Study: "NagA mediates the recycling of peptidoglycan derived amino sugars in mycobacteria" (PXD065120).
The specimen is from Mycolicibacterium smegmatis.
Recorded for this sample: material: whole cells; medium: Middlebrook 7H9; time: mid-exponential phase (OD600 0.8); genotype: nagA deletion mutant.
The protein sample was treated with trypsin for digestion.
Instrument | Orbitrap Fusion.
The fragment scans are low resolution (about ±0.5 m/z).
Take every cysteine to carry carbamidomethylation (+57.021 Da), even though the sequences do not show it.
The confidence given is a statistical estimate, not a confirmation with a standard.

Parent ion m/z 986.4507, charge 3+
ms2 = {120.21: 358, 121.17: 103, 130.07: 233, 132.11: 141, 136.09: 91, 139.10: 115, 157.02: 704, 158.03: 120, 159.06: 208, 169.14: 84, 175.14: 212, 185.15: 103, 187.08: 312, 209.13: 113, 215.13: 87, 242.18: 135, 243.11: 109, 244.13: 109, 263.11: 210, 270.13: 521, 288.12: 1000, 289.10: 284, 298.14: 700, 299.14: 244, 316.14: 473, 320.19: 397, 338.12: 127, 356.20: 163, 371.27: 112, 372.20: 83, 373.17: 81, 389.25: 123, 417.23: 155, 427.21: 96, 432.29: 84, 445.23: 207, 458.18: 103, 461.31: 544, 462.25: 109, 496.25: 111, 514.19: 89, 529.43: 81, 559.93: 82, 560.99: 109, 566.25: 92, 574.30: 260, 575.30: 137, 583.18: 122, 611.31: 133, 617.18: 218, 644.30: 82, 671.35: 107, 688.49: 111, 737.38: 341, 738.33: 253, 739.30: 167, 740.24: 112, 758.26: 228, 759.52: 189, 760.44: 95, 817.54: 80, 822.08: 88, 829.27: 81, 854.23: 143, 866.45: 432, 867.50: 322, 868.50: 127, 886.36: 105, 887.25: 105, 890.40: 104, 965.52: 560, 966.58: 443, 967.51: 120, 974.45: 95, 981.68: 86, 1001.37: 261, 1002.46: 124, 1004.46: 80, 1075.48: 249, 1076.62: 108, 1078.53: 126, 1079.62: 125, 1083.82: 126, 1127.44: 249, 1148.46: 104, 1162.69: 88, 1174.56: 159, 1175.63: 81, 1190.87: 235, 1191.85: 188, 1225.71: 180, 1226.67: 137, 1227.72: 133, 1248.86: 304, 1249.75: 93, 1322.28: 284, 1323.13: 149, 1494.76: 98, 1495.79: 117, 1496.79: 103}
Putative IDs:
1. EWFDGASGEEAHFPGDFIVEYIGQTR (90%)
Modified residues: none
Elemental formula: C135H185N33O43
Precursor mass error: -0.0 ppm
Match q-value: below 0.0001
Protein: Isoleucine--tRNA ligase (ileS, A0QX46)
Position in protein: 558-583
Order taken from the database: E1-W2, F3-D4, G5-F13, P14-D16, G23-T25
Peaks accounted for:
m/z 288.12: a2
m/z 157.02: y1-H2O
m/z 298.14: b2-H2O
m/z 965.52: y8
m/z 461.31: y4
m/z 316.14: b2
m/z 966.58: y8 iso1
m/z 866.45: y7
m/z 120.21: immonium F
m/z 737.38: y6
m/z 574.30: y5
m/z 1190.87: y22++
m/z 175.14: y1
m/z 159.06: immonium W
m/z 445.23: b3-H2O
m/z 1225.71: y10
m/z 1226.67: y10 iso1
m/z 1078.53: y9
m/z 462.25: y4 iso1
m/z 1494.76: y13
m/z 136.09: immonium Y